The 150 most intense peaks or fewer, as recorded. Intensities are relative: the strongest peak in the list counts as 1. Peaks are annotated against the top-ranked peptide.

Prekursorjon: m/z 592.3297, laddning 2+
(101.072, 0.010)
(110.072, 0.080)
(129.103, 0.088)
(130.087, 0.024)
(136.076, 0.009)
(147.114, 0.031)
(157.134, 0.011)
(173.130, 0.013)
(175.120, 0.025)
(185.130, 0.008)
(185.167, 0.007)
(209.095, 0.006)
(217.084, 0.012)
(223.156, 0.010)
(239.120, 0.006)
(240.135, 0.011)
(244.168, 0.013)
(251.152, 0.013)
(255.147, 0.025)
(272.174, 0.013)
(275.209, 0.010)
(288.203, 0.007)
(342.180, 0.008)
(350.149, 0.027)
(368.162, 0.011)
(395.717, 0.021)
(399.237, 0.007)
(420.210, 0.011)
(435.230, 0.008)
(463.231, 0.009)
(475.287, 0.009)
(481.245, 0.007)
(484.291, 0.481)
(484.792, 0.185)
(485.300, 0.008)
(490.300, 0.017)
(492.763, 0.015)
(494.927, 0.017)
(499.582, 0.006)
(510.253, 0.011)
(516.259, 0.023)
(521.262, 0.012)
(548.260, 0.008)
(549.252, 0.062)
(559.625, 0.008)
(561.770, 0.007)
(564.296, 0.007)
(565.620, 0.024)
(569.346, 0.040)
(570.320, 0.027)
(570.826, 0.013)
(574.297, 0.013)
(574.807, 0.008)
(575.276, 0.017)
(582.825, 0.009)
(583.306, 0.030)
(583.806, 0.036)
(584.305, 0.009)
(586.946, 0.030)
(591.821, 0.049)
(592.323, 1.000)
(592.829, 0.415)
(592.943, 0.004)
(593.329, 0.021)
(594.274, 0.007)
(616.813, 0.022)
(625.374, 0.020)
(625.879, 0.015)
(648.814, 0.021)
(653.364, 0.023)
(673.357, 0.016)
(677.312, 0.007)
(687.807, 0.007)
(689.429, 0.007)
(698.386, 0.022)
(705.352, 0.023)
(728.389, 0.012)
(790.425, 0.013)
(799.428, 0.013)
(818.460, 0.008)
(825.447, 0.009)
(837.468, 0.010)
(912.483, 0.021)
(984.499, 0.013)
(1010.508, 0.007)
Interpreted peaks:
- y1 +R, 175.120
- y2 +P, 272.174
- y5 +PLS, 569.346
- y6 +E, 698.386
- y8(2+) +LR, 484.291
- b2 +TD, 217.084
- b7, 825.447
- b8 +S, 912.483
- y2-NH3, 255.147
- y3-NH3, 342.180
- y7-NH3, 837.468
- y8-H2O(2+), 475.287
- internal-LRE, 399.237
- y8(2+) isotope, 484.792
Best candidate: TDLREPLSPR, 99%
PTMs: none
Matched intensity: 25%
Cleavages seen: 6 of 9
From protein: Glycolate oxidase iron-sulfur subunit (DEACI_0107, A0A8S0WKM8)
Position in protein: 29-38
Probably mixed in: ETHLM[Oxidation]MLDHYSQKK/3 at m/z 592.96, with y1 147.114, y2 275.209, b4 481.245, y4 490.300, y5 653.364, y6 790.425

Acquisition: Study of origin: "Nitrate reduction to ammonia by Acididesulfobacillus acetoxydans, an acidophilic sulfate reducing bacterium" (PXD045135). Sample origin: Acididesulfobacillus acetoxydans. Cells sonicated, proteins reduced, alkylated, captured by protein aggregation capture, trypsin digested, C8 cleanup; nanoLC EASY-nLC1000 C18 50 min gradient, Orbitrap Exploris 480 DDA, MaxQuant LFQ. Conditions of this sample: strain: DSM 29876; material: cells; medium: anoxic basal medium with glycerol and yeast extract; time: mid-exponential phase; treatment: nitrate as electron acceptor (20 mM nitrate). Peptides were produced with trypsin as the protease. Data were collected with HCD fragmentation on Orbitrap Exploris 480.